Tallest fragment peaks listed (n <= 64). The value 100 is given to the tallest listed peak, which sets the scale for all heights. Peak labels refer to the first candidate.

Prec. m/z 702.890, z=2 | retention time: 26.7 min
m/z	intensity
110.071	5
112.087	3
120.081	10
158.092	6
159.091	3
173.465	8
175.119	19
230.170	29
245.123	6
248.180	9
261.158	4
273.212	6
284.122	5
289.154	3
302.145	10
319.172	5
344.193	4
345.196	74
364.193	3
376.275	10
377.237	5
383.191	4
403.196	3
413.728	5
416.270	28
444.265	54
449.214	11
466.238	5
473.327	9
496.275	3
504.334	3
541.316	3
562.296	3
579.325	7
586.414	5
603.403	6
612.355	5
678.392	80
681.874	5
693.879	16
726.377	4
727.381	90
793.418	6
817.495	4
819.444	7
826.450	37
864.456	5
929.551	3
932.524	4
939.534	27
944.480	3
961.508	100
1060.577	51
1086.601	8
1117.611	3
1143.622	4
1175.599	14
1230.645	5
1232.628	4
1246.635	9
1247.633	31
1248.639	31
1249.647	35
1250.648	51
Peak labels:
m/z 112.087: imm R-NH3
m/z 120.081: imm F
m/z 158.092: y1-NH3
m/z 175.119: y1
m/z 230.170: tag ion
m/z 245.123: y2-NH3
m/z 261.158: internal LF
m/z 284.122: internal PAD
m/z 302.145: y3-NH3
m/z 319.172: y3
m/z 345.196: b1
m/z 383.191: internal VPAD
m/z 416.270: a2
m/z 444.265: b2
m/z 449.214: y4-NH3
m/z 466.238: y4
m/z 496.275: internal PADVL
m/z 541.316: b3
m/z 562.296: y5-NH3
m/z 579.325: y5
m/z 612.355: b4
m/z 678.392: y6
m/z 693.879: parent-H2O²⁺
m/z 727.381: b5
m/z 793.418: y7
m/z 826.450: b6
m/z 864.456: y8
m/z 939.534: b7
m/z 944.480: y9-NH3
m/z 961.508: y9
m/z 1060.577: y10
m/z 1086.601: b8
m/z 1143.622: b9
m/z 1230.645: b10
Rank 1: (tmt)-DVPADVLFGSR (fairly confident)
Mods: a TMT 6/10/11-plex tag on the N-terminus; Chemical formula: C60[13C]4H102N15[15N]O19; Monoisotopic mass: 1403.7612 Da; Matched intensity: 71%; Bond coverage: 10 of 10; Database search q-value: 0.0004; Order not fixed by the main ion series: none

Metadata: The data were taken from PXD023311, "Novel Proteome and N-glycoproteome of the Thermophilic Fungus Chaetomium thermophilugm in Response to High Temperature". Organism: Thermochaetoides thermophila. Conditions of this sample: strain: CGMCC 3.17990; material: mycelium; medium: CCM medium; time: 3 days growth; temperature: 30, 50 and 55 °C mixed in one TMT set; fraction: 2. Peptides were produced with trypsin as the protease. Instrument = Q Exactive Plus; fragmentation = HCD.